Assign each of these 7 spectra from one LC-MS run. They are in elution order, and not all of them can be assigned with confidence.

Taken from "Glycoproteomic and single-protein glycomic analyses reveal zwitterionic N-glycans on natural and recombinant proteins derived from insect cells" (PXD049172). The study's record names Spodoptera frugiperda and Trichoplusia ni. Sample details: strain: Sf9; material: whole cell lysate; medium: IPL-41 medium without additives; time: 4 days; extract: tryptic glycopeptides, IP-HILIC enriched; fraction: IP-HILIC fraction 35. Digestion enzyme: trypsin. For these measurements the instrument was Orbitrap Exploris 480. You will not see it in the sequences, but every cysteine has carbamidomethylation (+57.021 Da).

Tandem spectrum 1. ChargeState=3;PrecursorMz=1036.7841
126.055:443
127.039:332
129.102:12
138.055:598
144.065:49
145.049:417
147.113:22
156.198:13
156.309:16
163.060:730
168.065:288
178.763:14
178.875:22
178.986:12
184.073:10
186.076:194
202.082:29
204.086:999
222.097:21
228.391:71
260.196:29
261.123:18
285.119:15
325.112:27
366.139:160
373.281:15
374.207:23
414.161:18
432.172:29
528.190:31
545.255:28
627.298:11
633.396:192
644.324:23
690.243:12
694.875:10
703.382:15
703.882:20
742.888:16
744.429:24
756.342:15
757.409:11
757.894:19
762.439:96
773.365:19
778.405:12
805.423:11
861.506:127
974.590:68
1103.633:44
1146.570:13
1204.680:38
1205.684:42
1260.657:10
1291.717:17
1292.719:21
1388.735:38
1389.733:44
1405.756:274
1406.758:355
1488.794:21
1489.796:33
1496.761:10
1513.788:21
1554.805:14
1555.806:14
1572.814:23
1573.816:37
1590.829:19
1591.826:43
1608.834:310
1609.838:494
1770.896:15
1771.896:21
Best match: N(HexNAc2Hex8)STEIVEPYILK
Posterior probability: 90%
Ions assigned: y1 = 147.113, y2 = 260.196, y3 = 373.281, y5 = 633.396, y6 = 762.439, y7 = 861.506, y8 = 974.590, y9 = 1103.633, y10 = 1204.680, y11 = 1291.717, b2 = 202.082, b4 = 432.172, b5 = 545.255, b6 = 644.324, b7 = 773.365, b10 = 1146.570, y1-H2O = 129.102, y6-H2O = 744.429, b2-H2O = 184.073, b3-H2O = 285.119, b4-H2O = 414.161, b6-NH3 = 627.298, b7-NH3 = 756.342, HexNAc fragment oxonium = 138.055, HexNAc fragment oxonium = 144.065, HexNAc-2H2O oxonium = 168.065, HexNAc-H2O oxonium = 186.076, HexNAc oxonium = 204.086, HexHexNAc oxonium = 366.139, Hex2HexNAc oxonium = 528.190, Y0²⁺ = 703.382, Y0 = 1405.756, Y1 = 1608.834, int. PY = 261.123, int. PYI = 374.207, Y0²⁺+i = 703.882, y10+i = 1205.684, y11+i = 1292.719, Y0+i = 1406.758, Y1+i = 1609.838

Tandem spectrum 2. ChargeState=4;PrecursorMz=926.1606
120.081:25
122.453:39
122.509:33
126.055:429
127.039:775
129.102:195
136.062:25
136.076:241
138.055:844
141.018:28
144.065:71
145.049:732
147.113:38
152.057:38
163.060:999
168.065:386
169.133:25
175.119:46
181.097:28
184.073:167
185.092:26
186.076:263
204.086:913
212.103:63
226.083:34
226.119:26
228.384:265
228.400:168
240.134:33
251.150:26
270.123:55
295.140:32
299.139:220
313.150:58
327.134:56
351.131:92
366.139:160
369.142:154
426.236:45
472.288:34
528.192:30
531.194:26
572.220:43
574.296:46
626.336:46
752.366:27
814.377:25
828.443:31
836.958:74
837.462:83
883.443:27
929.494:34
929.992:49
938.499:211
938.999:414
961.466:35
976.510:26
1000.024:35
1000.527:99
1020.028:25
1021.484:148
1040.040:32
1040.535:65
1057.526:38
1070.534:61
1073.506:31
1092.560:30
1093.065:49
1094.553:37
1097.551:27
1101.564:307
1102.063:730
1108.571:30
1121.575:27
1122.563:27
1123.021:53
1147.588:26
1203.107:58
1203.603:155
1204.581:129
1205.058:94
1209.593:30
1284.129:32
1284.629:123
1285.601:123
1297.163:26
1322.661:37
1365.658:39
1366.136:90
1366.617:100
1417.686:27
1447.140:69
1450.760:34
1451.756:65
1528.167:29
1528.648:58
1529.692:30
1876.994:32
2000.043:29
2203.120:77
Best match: YYPNTIKLDISN(HexNAc2Hex8)TSIEK
Posterior probability: 90%
Ions assigned: y1 = 147.113, y15²⁺ = 836.958, b2 = 327.134, b6 = 752.366, b9 = 1108.571, y1-H2O = 129.102, y15-NH3²⁺ = 828.443, b8-NH3 = 976.510, a2 = 299.139, HexNAc fragment oxonium = 138.055, HexNAc fragment oxonium = 144.065, HexNAc-2H2O oxonium = 168.065, HexNAc-H2O oxonium = 186.076, HexNAc oxonium = 204.086, HexHexNAc oxonium = 366.139, Hex2HexNAc oxonium = 528.192, Y0²⁺ = 1000.024, Y2²⁺ = 1203.107, Y3²⁺ = 1284.129, int. PNT-H2O = 295.140, int. PNT = 313.150, int. PNTI = 426.236, Y immonium = 136.076, y15²⁺+i = 837.462, Y2²⁺+i = 1203.603

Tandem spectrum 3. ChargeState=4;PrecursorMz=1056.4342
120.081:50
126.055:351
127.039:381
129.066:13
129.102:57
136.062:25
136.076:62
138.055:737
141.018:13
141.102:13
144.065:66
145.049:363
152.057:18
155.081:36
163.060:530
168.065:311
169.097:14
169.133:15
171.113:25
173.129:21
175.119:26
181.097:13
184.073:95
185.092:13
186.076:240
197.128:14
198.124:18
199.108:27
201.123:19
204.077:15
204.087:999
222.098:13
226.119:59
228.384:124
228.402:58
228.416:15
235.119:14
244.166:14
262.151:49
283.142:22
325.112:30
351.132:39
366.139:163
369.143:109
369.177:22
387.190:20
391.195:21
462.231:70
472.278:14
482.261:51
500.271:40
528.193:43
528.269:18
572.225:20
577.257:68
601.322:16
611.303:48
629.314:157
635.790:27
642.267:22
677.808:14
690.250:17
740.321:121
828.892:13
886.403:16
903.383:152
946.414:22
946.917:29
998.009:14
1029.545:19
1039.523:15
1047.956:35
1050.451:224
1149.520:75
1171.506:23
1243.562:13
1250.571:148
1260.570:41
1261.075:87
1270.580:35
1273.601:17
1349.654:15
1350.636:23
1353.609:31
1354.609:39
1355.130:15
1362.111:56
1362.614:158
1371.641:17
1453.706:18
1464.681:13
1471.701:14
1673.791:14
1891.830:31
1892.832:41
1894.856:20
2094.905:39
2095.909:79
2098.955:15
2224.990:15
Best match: TPTSLEPCGNN(HexNAc2Hex8)VTVFYYDAESR
Posterior probability: 90%
Ions assigned: y1 = 175.119, y2 = 262.151, y3 = 391.195, y4 = 462.231, y5 = 577.257, y6 = 740.321, y7 = 903.383, y8 = 1050.451, y9 = 1149.520, y10 = 1250.571, y16 = 1891.830, y16²⁺ = 946.414, b2 = 199.108, b4 = 387.190, b5 = 500.271, b6 = 629.314, b8 = 886.403, b11 = 1171.506, b12 = 1270.580, b2-H2O = 181.097, b4-H2O = 369.177, b5-H2O = 482.261, b6-H2O = 611.303, b13-H2O = 1353.609, a2 = 171.113, a5 = 472.278, a6 = 601.322, HexNAc fragment oxonium = 138.055, HexNAc fragment oxonium = 144.065, HexNAc-2H2O oxonium = 168.065, HexNAc-H2O oxonium = 186.076, HexNAc oxonium = 204.087, HexHexNAc oxonium = 366.139, Hex2HexNAc oxonium = 528.193, Y0²⁺ = 1260.570, Y1²⁺ = 1362.111, int. SL-CO = 173.129, int. SL = 201.123, int. PTSLE = 528.269, int. PCGNNV = 642.267, F immonium = 120.081, Y immonium = 136.076, y16²⁺+i = 946.917, Y0²⁺+i = 1261.075, b13-H2O+i = 1354.609, Y1²⁺+i = 1362.614, y16+i = 1892.832

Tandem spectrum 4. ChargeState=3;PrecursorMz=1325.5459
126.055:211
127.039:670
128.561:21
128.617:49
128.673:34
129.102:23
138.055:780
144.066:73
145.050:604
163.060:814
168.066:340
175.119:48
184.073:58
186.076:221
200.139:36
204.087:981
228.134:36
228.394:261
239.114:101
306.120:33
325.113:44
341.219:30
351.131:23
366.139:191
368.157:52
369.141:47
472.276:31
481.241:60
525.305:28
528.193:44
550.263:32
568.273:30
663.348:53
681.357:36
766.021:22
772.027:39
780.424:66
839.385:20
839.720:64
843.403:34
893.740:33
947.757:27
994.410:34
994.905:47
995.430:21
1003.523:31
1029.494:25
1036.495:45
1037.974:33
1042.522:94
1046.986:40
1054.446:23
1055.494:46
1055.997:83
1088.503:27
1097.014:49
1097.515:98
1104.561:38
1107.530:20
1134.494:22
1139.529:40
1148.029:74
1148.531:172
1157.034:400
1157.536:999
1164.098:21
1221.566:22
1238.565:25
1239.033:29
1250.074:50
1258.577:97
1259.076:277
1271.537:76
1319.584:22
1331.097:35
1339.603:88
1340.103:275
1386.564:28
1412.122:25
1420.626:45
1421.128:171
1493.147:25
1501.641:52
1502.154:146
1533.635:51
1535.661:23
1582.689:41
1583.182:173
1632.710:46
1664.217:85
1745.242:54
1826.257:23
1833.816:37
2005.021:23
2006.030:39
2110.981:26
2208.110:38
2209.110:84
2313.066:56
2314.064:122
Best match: HTEISIVFDHCFSN(HexNAc2Hex9)FTR
Posterior probability: 90%
Ions assigned: y1 = 175.119, b2 = 239.114, b3 = 368.157, b4 = 481.241, b5 = 568.273, b6 = 681.357, b7 = 780.424, b9 = 1042.522, b11 = 1339.603, b5-H2O = 550.263, b6-H2O = 663.348, HexNAc fragment oxonium = 138.055, HexNAc fragment oxonium = 144.066, HexNAc-2H2O oxonium = 168.066, HexNAc-H2O oxonium = 186.076, HexNAc oxonium = 204.087, HexHexNAc oxonium = 366.139, Hex2HexNAc oxonium = 528.193, Y2³⁺ = 839.385, Y0²⁺ = 1055.494, Y1²⁺ = 1157.034, Y2²⁺ = 1258.577, Y4²⁺ = 1420.626, Y5²⁺ = 1501.641, Y1 = 2313.066, Y0²⁺+i = 1055.997, Y1²⁺+i = 1157.536, Y2²⁺+i = 1259.076, Y5²⁺+i = 1502.154, Y1+i = 2314.064

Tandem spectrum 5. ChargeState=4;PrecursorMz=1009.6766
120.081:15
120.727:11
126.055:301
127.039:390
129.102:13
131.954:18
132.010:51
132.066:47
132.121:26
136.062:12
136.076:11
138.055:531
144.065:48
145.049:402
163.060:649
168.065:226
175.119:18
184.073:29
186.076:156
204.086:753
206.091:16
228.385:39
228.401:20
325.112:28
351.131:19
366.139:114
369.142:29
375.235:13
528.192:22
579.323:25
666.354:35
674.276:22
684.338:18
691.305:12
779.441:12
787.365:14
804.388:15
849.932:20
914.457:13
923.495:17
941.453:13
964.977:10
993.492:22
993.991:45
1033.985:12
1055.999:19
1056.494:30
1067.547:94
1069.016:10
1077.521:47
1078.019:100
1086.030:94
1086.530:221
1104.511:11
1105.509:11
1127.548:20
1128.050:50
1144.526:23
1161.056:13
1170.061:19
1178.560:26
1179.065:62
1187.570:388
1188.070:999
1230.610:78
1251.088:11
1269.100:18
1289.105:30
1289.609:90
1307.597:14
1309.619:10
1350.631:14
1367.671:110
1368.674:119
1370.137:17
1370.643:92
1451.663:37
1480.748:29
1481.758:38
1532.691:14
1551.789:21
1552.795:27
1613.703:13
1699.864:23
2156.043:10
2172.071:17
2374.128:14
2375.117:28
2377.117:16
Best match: AN(HexNAc2Hex9)GTEFAIHYGSGSLSGFLSR
Posterior probability: 90%
Ions assigned: y1 = 175.119, y3 = 375.235, y5 = 579.323, y6 = 666.354, y7 = 779.441, y9 = 923.495, y11 = 1067.547, y12 = 1230.610, y13 = 1367.671, y13²⁺ = 684.338, y14 = 1480.748, y15 = 1551.789, y16²⁺ = 849.932, y17²⁺ = 914.457, y18²⁺ = 964.977, y19²⁺ = 993.492, b7 = 691.305, b8 = 804.388, b9 = 941.453, b10 = 1104.511, y13-NH3 = 1350.631, b7-NH3 = 674.276, b8-NH3 = 787.365, HexNAc fragment oxonium = 138.055, HexNAc fragment oxonium = 144.065, HexNAc-2H2O oxonium = 168.065, HexNAc-H2O oxonium = 186.076, HexNAc oxonium = 204.086, HexHexNAc oxonium = 366.139, Hex2HexNAc oxonium = 528.192, Y0²⁺ = 1086.030, Y1²⁺ = 1187.570, Y2²⁺ = 1289.105, Y3²⁺ = 1370.137, Y1 = 2374.128, F immonium = 120.081, Y immonium = 136.076, y19²⁺+i = 993.991, Y0²⁺+i = 1086.530, b10+i = 1105.509, Y1²⁺+i = 1188.070, Y2²⁺+i = 1289.609, y13+i = 1368.674, y14+i = 1481.758, y15+i = 1552.795, Y1+i = 2375.117

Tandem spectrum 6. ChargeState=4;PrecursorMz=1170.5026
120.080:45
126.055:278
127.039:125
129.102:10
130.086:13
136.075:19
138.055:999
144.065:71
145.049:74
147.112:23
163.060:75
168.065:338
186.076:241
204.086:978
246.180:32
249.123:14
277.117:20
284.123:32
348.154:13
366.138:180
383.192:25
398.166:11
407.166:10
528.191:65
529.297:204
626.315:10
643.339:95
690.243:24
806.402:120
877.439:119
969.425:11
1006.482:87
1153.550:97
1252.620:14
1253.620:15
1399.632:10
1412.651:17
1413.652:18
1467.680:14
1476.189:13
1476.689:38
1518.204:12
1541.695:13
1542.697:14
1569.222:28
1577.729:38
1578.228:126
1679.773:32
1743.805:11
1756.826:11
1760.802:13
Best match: not identified

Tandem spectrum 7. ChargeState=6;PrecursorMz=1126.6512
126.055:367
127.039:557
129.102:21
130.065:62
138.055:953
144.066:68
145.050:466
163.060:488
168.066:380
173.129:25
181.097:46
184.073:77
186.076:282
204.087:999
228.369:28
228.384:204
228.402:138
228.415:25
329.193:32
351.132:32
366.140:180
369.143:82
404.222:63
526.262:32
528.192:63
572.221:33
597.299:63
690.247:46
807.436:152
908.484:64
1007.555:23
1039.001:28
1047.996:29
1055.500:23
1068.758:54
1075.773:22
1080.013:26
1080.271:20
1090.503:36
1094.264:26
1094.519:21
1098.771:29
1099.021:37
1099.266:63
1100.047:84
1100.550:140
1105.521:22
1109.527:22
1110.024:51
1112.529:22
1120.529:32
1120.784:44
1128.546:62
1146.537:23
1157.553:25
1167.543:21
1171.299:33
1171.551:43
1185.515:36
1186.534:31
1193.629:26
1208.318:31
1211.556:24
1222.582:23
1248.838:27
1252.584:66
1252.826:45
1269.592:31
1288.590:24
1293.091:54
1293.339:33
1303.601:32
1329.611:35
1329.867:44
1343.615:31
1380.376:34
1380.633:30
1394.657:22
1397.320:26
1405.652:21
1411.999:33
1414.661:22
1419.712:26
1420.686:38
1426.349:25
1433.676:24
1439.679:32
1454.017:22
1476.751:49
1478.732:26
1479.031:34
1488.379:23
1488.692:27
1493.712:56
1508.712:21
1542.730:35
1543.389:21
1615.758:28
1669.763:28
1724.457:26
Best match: no peptide assigned